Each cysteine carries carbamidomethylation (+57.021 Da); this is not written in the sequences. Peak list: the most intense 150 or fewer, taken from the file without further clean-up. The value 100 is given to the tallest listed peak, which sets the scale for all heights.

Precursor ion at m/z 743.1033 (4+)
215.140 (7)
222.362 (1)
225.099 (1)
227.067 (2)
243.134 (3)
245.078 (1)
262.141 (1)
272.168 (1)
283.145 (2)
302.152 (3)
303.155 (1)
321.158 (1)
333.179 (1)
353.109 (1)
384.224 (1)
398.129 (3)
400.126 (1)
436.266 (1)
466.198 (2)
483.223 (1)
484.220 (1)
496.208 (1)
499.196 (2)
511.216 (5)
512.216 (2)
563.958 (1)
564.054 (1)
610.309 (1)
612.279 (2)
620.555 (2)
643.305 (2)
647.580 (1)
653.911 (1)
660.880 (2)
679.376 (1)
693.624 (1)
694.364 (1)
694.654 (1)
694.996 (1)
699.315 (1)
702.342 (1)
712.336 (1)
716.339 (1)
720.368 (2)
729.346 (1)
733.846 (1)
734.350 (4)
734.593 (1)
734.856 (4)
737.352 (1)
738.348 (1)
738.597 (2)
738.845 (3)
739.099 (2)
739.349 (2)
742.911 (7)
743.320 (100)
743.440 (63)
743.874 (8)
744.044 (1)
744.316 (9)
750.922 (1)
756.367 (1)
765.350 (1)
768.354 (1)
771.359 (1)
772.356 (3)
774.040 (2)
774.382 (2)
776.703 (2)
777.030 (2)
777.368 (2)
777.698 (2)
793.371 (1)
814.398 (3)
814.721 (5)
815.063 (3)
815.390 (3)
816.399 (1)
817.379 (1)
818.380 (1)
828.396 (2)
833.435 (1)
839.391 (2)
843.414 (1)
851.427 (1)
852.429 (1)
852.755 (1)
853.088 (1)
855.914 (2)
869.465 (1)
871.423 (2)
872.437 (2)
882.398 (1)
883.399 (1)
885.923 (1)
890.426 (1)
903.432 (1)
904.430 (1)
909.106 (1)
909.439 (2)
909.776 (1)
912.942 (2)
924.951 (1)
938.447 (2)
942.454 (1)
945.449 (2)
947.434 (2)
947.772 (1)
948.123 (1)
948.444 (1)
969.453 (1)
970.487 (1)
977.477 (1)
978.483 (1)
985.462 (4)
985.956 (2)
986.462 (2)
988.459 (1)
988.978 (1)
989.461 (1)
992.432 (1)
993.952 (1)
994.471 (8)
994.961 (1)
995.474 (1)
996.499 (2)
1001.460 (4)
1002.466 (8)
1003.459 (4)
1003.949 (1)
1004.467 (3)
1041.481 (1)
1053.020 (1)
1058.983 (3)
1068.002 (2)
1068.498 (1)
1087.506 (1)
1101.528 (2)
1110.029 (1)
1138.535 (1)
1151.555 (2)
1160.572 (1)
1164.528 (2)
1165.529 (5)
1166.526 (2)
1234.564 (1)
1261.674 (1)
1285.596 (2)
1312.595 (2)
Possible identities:
#1 EDGNILGHKLEYNYNSHNVYIM[Dioxidation]ADK (confidence 40%)
Assigned peaks: b2-H2O (227.07), b2 (245.08), y2 (262.14), y3 (333.18), b4-H2O (398.13), internal-LGHK (436.27), y4 (496.21), b5-H2O (511.22), b5-H2O M+1 (512.22), b13-NH3 2+ (733.85), precursor-H2O 4+ (738.60), precursor-NH3 4+ (738.85), precursor-NH3 4+ M+1 (739.10), precursor-NH3 4+ M+2 (739.35), y6 (772.36), y19 3+ (776.70), y20 3+ (814.40), b8-H2O (818.38), y7 (871.42), y14 2+ (882.40), b23 3+ (903.43), y23 3+ (909.11), y23 3+ M+1 (909.44), y23 3+ M+2 (909.78), y24 3+ (947.43), y24 3+ M+1 (947.77), y8 (985.46), y8 M+1 (986.46), b18-NH3 2+ (1041.48), y17-NH3 2+ (1058.98), y19 2+ (1164.53)

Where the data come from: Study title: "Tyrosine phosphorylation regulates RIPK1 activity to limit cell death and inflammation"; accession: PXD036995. This one is from Homo sapiens. The sample: strain: HEK293T; material: cells; genotype: overexpression of Flag-tagged human RIPK1; treatment: anti-Flag pull-down of Flag-RIPK1; extract: anti-Flag immunoprecipitate, in-gel tryptic digest. The digest was prepared with trypsin. Fragmentation by HCD; spectra measured on Orbitrap Fusion.